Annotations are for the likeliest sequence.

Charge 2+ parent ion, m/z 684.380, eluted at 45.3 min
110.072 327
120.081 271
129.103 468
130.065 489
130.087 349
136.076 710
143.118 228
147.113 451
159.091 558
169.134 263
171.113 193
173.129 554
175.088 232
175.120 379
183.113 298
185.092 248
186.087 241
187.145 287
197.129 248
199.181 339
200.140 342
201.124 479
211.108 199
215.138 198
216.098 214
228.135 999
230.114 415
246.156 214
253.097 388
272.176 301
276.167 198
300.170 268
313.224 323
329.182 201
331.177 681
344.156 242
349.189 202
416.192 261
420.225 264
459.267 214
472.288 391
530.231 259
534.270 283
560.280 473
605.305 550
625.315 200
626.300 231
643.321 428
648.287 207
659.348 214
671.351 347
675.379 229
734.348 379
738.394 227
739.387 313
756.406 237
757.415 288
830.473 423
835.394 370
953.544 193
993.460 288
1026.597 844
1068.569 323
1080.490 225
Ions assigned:
a2 173.129
y1 175.120
b2-H2O 183.113
b2 201.124
y2 276.167
y4 472.288
precursor-H2O(2+) 675.379
y7 757.415
y9 953.544
y10 1068.569
Putative peptide: SLVDLT(-h2o)AVDVPTR [possible]; else SLVDLTAVD(-h2o)VPTR [unlikely]
Localization is not certain.
Measured neutral mass: 1366.745 Da

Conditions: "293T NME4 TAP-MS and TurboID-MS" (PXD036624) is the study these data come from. The biological source of the sample is Homo sapiens. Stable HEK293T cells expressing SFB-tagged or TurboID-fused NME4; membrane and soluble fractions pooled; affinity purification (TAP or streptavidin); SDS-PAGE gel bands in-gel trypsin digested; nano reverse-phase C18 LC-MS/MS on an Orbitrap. Sample details: strain: HEK293T; material: cells; treatment: bait: NME4. The proteins had been digested by trypsin. Fragmentation was carried out by HCD, with Q Exactive HF as the instrument.